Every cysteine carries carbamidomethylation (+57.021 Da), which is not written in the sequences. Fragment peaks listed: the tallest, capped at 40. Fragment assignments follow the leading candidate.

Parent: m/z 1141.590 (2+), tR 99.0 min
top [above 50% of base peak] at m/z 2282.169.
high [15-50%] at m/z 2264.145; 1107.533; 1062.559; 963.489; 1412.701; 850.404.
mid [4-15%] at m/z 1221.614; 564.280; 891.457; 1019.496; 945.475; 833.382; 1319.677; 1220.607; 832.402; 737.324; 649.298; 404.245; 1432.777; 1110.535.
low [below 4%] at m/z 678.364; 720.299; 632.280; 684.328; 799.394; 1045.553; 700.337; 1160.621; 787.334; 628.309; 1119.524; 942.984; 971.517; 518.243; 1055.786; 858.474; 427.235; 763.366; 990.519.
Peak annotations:
* 404.25 = y4
* 564.28 = y5 +C
* 891.46 = y8 +DVL
* 1107.53 = y10 +SE
* 1220.61 = y11 +I
* 1319.68 = y12 +V
* 1432.78 = y13 +I
* 737.32 = b7
* 850.40 = b8 +L
* 963.49 = b9 +I
* 1062.56 = b10 +V
* 518.24 = b5-18
* 632.28 = b6-18
* 720.30 = b7-17
* 832.40 = b8-18
* 833.38 = b8-17
* 945.48 = b9-18
* 2282.17 = p
Peptide call: VFAMSNSLIVISEDVLCSAVK (strong, 90%)
Mods: only the fixed ones; Molecular formula: C100H168N24O32S2; Explained intensity: 68%; Bonds covered: 8 of 20; Protein: Complement C3 (LOC115208541, A0A674BNZ7); Neutral mass: 2281.165 Da

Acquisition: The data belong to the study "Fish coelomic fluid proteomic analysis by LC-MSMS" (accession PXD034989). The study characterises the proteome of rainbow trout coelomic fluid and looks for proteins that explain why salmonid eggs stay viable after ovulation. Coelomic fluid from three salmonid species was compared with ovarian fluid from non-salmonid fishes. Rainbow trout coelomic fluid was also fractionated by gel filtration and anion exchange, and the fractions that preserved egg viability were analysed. Proteins were digested with trypsin. MS used: timsTOF Pro.